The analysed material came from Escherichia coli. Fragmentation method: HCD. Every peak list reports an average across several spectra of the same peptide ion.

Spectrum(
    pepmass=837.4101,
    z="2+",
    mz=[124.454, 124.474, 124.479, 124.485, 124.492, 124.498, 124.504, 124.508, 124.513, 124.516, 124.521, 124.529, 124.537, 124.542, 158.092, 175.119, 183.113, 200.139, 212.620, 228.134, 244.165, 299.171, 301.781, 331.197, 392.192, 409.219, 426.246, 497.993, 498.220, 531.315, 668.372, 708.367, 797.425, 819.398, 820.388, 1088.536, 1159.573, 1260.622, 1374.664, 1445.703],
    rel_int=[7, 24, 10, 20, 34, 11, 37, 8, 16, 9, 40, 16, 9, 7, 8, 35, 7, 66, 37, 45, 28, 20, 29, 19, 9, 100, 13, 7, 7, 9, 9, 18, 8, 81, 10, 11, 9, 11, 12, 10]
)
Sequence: NLAN(+0.98)TAEQYHSISPK
Probability correct: 98%
Not ruled out: none close
Modifications: deamidation on N4
Formula: C72H112N20O26
Calculated mass: 1672.8057 Da
Share of listed intensity explained: 27%
Protein match: Phosphoenolpyruvate carboxylase (ppc, P00864)
Organism: Escherichia coli
Stretches of unproven order: N1-L2, E7-Y9, S11-I12, P14-K15
Labelled peaks:
a2 200.14
b2 228.13
y2 244.17
b3 299.17
y3 331.20
b5-NH3 498.22
y5 531.32
y6 668.37
y9 1088.54
y10 1159.57
y11 1260.62